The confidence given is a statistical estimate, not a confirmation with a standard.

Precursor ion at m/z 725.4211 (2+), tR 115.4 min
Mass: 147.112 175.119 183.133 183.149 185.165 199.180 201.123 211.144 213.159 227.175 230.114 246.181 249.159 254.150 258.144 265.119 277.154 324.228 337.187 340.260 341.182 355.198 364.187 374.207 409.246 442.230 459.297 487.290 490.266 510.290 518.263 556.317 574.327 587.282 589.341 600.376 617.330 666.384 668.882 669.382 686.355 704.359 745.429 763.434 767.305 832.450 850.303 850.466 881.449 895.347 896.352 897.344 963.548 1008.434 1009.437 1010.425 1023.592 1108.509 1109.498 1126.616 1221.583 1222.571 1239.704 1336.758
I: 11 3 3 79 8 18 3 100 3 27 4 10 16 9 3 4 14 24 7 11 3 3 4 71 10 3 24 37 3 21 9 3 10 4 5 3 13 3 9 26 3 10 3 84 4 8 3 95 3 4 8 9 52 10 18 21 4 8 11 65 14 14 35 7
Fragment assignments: y1 +K (147.112) | y2 +V (246.181) | y3 +Y (409.246) | y4 +T (510.290) | y6 +GV (666.384) | y7 +P (763.434) | y8 +S (850.466) | y9 +I (963.548) | y10 +Y (1126.616) | y11 +L (1239.704) | y12 +P (1336.758) | y12^2 (668.882) | b2 +IP (211.144) | b3 +L (324.228) | b4 +Y (487.290) | b5 +I (600.376) | y7-H2O (745.429) | y8-H2O (832.450) | b10-H2O (1023.592) | a2 (183.149) | a4 (459.297) | internal IS (201.123) | internal LY-CO (249.159) | internal PGV (254.150) | internal GVT (258.144) | internal TY (265.119) | internal LY (277.154) | internal SPGV (341.182) | internal ISPG (355.198) | internal YIS (364.187) | internal PLY (374.207) | internal PGVTY (518.263) | internal PLYIS (574.327) | internal PGVTYV (617.330)
Possible peptides:
  IPLYISPGVTYVK, secure, 99%
Molecular formula: C71H112N14O18
Theoretical neutral mass: 1448.8279 Da
Error: -0.2 ppm
Intensity explained: 76%
Bonds covered: 11 of 12
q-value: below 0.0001
Protein: Right handed beta helix domain-containing protein (Bd1141, Q6MNU3)
Location: 190-202
Measured neutral mass: 1448.828 Da
Order not fixed by the main ion series: G8-V9

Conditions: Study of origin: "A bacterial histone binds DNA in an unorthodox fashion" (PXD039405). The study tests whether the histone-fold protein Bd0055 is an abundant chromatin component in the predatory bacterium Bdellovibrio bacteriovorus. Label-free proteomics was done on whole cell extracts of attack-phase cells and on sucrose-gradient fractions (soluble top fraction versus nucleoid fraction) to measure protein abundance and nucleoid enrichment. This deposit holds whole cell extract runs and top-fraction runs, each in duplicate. Experimental condition: organism: Bdellovibrio bacteriovorus; material: cells; extract: whole cell extract; method: Q Exactive, HCD, 120 min gradient. Enzymatic digestion was performed using trypsin. Frag. method: HCD.